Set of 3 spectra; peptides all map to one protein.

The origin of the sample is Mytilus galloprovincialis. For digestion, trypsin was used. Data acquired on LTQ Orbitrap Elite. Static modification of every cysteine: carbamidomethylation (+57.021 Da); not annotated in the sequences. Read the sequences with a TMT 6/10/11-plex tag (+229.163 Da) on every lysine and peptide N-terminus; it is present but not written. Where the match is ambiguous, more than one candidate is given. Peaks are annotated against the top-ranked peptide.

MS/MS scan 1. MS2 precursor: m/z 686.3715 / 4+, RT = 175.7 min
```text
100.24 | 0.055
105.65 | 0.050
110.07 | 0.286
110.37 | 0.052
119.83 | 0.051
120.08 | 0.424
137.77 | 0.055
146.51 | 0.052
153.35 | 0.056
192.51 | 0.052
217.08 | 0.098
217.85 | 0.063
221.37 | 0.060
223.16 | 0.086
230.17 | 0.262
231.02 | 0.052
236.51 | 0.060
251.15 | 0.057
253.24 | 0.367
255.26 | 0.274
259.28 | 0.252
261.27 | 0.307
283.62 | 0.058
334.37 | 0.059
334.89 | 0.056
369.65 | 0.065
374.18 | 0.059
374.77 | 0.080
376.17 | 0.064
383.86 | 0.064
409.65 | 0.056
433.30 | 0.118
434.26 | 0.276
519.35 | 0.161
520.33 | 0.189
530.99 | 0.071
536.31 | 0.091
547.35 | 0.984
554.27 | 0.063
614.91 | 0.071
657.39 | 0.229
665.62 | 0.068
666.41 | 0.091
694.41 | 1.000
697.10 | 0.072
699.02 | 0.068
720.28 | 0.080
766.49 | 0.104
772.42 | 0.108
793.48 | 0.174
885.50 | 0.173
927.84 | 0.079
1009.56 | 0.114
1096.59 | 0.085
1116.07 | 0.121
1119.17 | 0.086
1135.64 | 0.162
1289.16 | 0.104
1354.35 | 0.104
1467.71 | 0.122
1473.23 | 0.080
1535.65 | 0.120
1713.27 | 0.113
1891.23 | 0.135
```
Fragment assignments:
- b4, 694.41
- b3, 547.35
- immonium F, 120.08
- immonium H, 110.07
- b2, 434.26
- cleaved tag, 230.17
- y4, 657.39
- y3, 520.33
- b5, 793.48
- y6, 885.50
- y8, 1135.64
- a3, 519.35
- y2, 433.30
- b7, 1009.56
- y5, 772.42
- TD internal, 217.08
- IH-CO internal, 223.16
- IH internal, 251.15
Sequences that fit:
1. GFIFVTDNANDAIHLLDHSGK | 99%

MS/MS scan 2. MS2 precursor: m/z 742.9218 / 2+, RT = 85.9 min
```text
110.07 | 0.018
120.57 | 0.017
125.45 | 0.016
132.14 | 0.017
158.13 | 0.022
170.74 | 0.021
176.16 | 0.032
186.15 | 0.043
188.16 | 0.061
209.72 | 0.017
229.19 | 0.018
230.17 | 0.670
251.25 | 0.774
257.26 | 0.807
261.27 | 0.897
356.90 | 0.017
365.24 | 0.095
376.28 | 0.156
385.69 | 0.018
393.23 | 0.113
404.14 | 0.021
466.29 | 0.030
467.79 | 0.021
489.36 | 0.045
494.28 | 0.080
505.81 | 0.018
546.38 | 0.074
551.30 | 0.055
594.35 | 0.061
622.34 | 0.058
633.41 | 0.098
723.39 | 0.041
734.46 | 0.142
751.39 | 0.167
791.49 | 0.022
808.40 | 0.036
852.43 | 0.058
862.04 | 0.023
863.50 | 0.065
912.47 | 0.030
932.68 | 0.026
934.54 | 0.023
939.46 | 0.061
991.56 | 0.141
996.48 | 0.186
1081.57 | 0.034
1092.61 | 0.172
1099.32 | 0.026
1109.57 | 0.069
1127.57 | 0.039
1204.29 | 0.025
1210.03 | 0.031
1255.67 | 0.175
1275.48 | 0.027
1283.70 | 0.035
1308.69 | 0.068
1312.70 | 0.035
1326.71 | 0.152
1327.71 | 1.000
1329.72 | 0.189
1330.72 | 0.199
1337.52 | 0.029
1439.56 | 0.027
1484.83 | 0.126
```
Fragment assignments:
- cleaved tag, 230.17
- b8, 996.48
- y9, 1092.61
- b5, 751.39
- y1, 376.28
- y5, 734.46
- y8, 991.56
- precursor, 1484.83
- b1, 393.23
- y4, 633.41
- a1, 365.24
- b2, 494.28
- y3, 546.38
- b9, 1109.57
- y6, 863.50
- b7, 939.46
- a4, 594.35
- b6, 852.43
- b4, 622.34
- b3, 551.30
- y2, 489.36
- a5, 723.39
- a9, 1081.57
- a2, 466.29
- y7, 934.54
Sequences that fit:
1. YTGAETSGLK | 99%

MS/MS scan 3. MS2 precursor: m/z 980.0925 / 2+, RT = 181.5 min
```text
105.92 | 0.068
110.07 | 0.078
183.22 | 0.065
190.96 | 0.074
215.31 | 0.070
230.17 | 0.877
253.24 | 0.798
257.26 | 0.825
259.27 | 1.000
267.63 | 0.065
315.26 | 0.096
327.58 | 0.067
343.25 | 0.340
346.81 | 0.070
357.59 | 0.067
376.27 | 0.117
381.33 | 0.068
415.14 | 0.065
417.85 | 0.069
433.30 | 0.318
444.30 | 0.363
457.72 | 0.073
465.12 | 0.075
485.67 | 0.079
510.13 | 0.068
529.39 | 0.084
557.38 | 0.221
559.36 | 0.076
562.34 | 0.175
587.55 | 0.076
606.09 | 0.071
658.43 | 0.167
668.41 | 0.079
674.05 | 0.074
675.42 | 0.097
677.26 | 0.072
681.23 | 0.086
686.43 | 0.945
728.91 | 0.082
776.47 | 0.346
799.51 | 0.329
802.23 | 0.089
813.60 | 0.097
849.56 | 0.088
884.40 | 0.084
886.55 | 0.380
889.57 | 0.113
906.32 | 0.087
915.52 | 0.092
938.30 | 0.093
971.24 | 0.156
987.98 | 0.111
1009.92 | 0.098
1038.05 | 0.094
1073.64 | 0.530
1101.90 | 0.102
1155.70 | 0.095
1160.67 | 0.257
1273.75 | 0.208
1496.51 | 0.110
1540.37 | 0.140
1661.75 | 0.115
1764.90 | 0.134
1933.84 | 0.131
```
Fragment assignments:
- b4, 686.43
- cleaved tag, 230.17
- y8, 1073.64
- b6, 886.55
- b2, 444.30
- y5, 776.47
- b1, 343.25
- b5, 799.51
- y2, 433.30
- y9, 1160.67
- b3, 557.38
- y10, 1273.75
- y3, 562.34
- a4, 658.43
- y1, 376.27
- y6, 889.57
- y4, 675.42
- a1, 315.26
- a3, 529.39
- b4-H2O, 668.41
Sequences that fit:
1. LTLELSPSITLEGK | 99%

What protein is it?
Tripartite motif-containing protein 2/3 (MGAL_10B088142, A0A8B6EQ81).

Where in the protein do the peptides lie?
LTLELSPSITLEGK (334-347), YTGAETSGLK (552-561), GFIFVTDNANDAIHLLDHSGK (575-595).

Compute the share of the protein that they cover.
Of 638 residues, they cover 45 (7%).